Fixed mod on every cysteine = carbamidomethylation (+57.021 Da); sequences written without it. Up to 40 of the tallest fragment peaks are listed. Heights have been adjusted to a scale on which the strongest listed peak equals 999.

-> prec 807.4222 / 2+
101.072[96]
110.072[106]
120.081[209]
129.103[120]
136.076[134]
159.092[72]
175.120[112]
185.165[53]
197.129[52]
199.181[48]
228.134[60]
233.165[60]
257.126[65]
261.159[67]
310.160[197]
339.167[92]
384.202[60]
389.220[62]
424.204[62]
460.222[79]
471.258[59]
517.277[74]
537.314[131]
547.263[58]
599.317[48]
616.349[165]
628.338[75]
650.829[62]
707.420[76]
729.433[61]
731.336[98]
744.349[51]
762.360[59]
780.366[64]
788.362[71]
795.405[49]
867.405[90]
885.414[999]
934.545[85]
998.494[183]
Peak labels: y2 = 460.222 | y3 = 547.263 | y5 = 731.336 | y6 = 788.362 | y7 = 885.414 | y8 = 998.494 | b2 = 261.159 | b3 = 389.220 | b4 = 517.277 | b5 = 616.349 | b6 = 729.433 | y7-H2O = 867.405 | b5-NH3 = 599.317 | a2 = 233.165 | int(QV) = 228.134 | int(QQ) = 257.126 | int(PGPS) = 339.167 | int(PGPSSK[+226.0776]) = 780.366 | imm(Q) = 101.072 | imm(F) = 120.081
Best candidate: FLQQVLPGPSSK[+226.0776]S (0.75)
Measured neutral mass: 1612.830 Da

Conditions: The origin of the sample is Trypanosoma brucei. Sample details: material: cells; time: bloodstream form. Proteolysis was carried out with trypsin. Spectra were acquired on Q Exactive. Fragment m/z values are singly charged equivalents where a charge could be assigned, and as recorded otherwise.